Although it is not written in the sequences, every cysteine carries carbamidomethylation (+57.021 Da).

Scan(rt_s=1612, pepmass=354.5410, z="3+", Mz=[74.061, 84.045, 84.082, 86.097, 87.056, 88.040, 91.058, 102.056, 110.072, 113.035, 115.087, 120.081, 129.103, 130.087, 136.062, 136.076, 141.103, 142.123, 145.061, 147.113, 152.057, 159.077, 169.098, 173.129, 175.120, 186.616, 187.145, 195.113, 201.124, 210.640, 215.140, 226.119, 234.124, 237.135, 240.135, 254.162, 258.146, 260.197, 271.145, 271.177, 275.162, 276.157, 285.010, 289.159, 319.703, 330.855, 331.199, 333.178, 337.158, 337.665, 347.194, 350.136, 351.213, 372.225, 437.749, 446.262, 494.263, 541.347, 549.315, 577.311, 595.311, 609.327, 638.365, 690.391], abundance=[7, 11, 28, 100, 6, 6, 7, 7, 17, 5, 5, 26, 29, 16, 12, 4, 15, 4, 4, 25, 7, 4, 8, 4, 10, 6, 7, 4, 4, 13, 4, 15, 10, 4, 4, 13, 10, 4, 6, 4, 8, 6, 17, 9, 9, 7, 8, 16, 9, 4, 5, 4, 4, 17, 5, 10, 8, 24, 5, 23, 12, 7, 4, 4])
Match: PRPPELPQK
Conf.: tentative, 60%
Measured neutral mass: 1060.601 Da
Interpreted peaks:
  74.061 y1^2
  84.045 imm E-H2O
  84.082 imm K-NH3
  86.097 imm L/I
  102.056 imm E
  129.103 y1-H2O
  130.087 y1-NH3
  147.113 y1
  186.616 y3^2
  237.135 b2-NH3
  254.162 b2
  258.146 y2-NH3
  289.159 b5^2
  351.213 b3
  372.225 y3
  549.315 a5
  577.311 b5
  690.391 b6

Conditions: Sample: Homo sapiens. The protein sample was treated with trypsin for digestion. Fragmented by HCD.